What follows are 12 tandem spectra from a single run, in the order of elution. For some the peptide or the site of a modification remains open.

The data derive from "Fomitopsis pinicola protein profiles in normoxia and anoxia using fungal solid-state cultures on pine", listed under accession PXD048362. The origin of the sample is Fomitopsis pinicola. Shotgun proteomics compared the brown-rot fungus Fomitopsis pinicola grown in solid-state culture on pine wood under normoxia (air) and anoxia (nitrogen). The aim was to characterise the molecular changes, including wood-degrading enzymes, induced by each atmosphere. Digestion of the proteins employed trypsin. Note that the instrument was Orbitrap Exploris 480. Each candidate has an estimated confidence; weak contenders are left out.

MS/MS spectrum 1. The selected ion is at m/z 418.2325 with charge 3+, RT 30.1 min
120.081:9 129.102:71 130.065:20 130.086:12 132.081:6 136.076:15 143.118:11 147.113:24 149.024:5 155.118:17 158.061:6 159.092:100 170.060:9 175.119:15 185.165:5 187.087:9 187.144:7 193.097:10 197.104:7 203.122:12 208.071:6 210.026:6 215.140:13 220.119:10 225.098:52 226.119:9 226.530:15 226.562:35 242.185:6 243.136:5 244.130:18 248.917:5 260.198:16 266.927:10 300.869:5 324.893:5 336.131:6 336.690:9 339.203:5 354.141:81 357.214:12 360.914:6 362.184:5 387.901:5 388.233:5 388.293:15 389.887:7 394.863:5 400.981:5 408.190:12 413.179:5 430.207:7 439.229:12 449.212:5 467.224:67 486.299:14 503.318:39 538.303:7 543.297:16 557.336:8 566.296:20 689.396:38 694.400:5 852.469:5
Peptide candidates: {"VMAVSAHAPTLR": "90%"}
Bonds covered: 5 of 11
Source protein: ATP-grasp domain-containing protein (FOMPIDRAFT_50734, S8EG10)
Marked peaks:
y1: 175.119
a2: 203.122
y4: 486.299
y5: 557.336
y6: 694.400
y8: 852.469
Another precursor seems to contribute: SHELVWDKIK (3+), giving y1 147.113, b2 225.098, y2 260.198, b3 354.141, y3 388.293, b4 467.224, y4 503.318, b5 566.296, y5 689.396

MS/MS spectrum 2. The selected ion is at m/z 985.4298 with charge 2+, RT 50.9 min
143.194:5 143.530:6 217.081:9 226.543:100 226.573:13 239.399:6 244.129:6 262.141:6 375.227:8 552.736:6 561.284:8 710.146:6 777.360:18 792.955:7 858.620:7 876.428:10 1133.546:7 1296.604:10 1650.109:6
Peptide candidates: {"DGVSEGEYEQVSEGEIDK": "90%"}
Bonds covered: 7 of 17
Source protein: Piwi domain-containing protein (FOMPIDRAFT_1026829, S8EPA5)
Marked peaks:
a3: 244.129
y2: 262.141
y3: 375.227
y5: 561.284
y7: 777.360
y8: 876.428
y10: 1133.546
y11: 1296.604

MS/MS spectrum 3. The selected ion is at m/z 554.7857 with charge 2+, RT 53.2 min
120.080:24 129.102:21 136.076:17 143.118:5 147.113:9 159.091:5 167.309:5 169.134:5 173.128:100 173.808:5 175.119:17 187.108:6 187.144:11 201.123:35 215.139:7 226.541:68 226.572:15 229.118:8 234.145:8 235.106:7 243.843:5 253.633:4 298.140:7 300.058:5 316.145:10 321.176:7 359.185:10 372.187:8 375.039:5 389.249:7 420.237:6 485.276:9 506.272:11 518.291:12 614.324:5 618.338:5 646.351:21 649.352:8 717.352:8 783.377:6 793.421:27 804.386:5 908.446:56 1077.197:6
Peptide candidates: {"SLDFQETLR": "99%"}
Bonds covered: 6 of 8
Source protein: Antiviral helicase (FOMPIDRAFT_1158982, S8EEM4)
Marked peaks:
immonium F: 120.080
a2: 173.128
y1: 175.119
internal TL-CO: 187.144
b2: 201.123
internal TL: 215.139
internal LD: 229.118
b3-H2O: 298.140
b3: 316.145
y3: 389.249
y4: 518.291
y5: 646.351
y6: 793.421
y7: 908.446

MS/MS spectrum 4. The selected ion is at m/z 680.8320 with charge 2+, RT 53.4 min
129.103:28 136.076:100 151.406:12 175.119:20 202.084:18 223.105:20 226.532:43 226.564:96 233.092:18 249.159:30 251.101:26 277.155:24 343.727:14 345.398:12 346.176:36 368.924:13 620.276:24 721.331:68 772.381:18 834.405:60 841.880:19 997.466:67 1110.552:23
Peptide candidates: {"YSLYLTC(cam)TSPR": "99%"}
Bonds covered: 6 of 10
Source protein: Uncharacterized protein (FOMPIDRAFT_1047580, S8EE71)
Marked peaks:
immonium Y: 136.076
y1: 175.119
a2: 223.105
b2-H2O: 233.092
internal LY-CO: 249.159
b2: 251.101
internal LY: 277.155
b3-H2O: 346.176
y5: 620.276
y6: 721.331
y7: 834.405
y8: 997.466
y9: 1110.552

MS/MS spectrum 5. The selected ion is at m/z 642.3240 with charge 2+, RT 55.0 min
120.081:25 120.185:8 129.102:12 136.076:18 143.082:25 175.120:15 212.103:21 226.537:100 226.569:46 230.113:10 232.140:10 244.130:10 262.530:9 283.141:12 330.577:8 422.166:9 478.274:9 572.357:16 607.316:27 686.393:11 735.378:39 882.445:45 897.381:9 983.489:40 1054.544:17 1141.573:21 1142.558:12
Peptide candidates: {"AASATFQEFVGR": "99%"}
Bonds covered: 9 of 11
Marked peaks:
immonium F: 120.081
b2: 143.082
y1: 175.120
b3-H2O: 212.103
b3: 230.113
y2: 232.140
b4-H2O: 283.141
y4: 478.274
y5: 607.316
y6: 735.378
y7: 882.445
y8: 983.489
y9: 1054.544
y10: 1141.573

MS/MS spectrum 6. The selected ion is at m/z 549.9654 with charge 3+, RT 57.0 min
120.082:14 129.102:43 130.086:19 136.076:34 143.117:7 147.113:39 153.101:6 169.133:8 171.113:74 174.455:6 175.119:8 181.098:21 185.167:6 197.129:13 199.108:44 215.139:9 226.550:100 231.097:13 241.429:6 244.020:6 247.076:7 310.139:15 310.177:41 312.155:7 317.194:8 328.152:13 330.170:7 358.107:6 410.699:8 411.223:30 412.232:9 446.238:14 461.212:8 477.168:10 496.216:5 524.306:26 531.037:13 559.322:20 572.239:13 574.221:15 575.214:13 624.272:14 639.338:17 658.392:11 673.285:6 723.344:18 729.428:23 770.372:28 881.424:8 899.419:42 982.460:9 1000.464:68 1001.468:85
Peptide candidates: {"SDGHVQVPVAVLEAAR": "90%"}
Bonds covered: 10 of 15
Source protein: threonine synthase (FOMPIDRAFT_1035557, S8EFZ7)
Marked peaks:
y1: 175.119
y3: 317.194
b8 2+: 410.699
y4: 446.238
b5: 496.216
y5: 559.322
b6: 624.272
y6: 658.392
b7: 723.344
y7: 729.428

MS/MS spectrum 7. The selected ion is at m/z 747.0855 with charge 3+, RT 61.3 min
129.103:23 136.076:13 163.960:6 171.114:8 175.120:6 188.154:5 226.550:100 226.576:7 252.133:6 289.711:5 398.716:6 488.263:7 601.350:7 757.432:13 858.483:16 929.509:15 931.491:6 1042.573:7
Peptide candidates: {"KVLEGDKGLQELATGVLANQR": "90%"}
Bonds covered: 6 of 20
Source protein: glutamine--fructose-6-phosphate transaminase (isomerizing) (FOMPIDRAFT_1025697, S8F1D6)
Marked peaks:
y1: 175.120
y4: 488.263
y5: 601.350
y7: 757.432
y8: 858.483
y9: 929.509

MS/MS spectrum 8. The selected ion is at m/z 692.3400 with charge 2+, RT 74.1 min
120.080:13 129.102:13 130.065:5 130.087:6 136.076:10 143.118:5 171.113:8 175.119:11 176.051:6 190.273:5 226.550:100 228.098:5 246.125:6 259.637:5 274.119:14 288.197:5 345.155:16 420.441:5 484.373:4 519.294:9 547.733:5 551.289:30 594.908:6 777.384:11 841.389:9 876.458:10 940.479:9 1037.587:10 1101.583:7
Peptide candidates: {"SWAVVVFDSM(ox)AR": "90%"}
Bonds covered: 4 of 11
Source protein: Piwi domain-containing protein (FOMPIDRAFT_1111804, S8EIZ4)
Marked peaks:
immonium F: 120.080
y1: 175.119
a2: 246.125
b2: 274.119
b3: 345.155
y7-CH4SO: 777.384
y7: 841.389
y8-CH4SO: 876.458

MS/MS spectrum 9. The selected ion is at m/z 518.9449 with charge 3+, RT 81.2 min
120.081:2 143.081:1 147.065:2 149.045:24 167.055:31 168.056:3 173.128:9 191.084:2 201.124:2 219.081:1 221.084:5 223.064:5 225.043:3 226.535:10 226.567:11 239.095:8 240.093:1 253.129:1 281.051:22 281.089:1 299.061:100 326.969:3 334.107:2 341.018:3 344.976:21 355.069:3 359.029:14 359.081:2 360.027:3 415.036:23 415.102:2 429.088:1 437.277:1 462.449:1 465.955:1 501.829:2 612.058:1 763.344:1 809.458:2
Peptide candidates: {"SLSMDVIDTLVKHP": "60%"}
Marked peaks:
a2: 173.128
b2: 201.124
y2: 253.129
y7: 809.458

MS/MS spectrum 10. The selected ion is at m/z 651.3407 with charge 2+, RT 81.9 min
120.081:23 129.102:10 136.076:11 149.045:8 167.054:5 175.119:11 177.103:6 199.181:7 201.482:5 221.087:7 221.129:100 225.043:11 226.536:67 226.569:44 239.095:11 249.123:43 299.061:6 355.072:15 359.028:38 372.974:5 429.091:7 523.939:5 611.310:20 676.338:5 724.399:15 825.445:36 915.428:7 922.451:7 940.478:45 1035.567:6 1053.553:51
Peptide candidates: {"TFLDTLTTYAR": "99%"}
Bonds covered: 6 of 10
Source protein: Ca3427-like PBP 2 domain-containing protein (FOMPIDRAFT_147903, S8EDX5)
Marked peaks:
immonium F: 120.081
immonium Y: 136.076
y1: 175.119
a2: 221.129
b2: 249.123
y5: 611.310
y6: 724.399
y7: 825.445
y8: 940.478
y9: 1053.553

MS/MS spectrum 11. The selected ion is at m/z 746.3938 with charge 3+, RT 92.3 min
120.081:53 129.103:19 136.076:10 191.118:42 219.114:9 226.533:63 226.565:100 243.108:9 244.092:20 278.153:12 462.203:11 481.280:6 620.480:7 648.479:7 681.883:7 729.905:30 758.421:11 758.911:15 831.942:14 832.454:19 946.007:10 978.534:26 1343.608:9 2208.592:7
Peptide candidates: {"AFQDIFGPPTGKPELFTLMK": "90%"}
Bonds covered: 8 of 19
Source protein: Cytochrome P450 (FOMPIDRAFT_1163803, S8E8C6)
Marked peaks:
immonium F: 120.081
y1-H2O: 129.103
a2: 191.118
b2: 219.114
internal QD: 244.092
y2: 278.153
b4: 462.203
internal PPTGK: 481.280
y13 2+: 729.905
y14 2+: 758.421
y15 2+: 831.942
y17 2+: 946.007
y8: 978.534

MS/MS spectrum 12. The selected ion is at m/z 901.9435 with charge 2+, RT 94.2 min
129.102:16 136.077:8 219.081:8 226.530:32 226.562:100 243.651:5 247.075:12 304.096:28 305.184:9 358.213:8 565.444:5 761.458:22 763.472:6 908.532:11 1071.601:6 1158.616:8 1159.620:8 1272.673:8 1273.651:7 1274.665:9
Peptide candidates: {"DMGVQNSYFPIFVSAK": "99%"}
Bonds covered: 8 of 15
Source protein: proline--tRNA ligase (FOMPIDRAFT_1128514, S8DXT1)
Marked peaks:
y1-H2O: 129.102
immonium Y: 136.077
a2: 219.081
b2: 247.075
b3: 304.096
y3: 305.184
internal FPI: 358.213
y7: 761.458
y8: 908.532
y9: 1071.601
y10: 1158.616
y10 13C: 1159.620
y11: 1272.673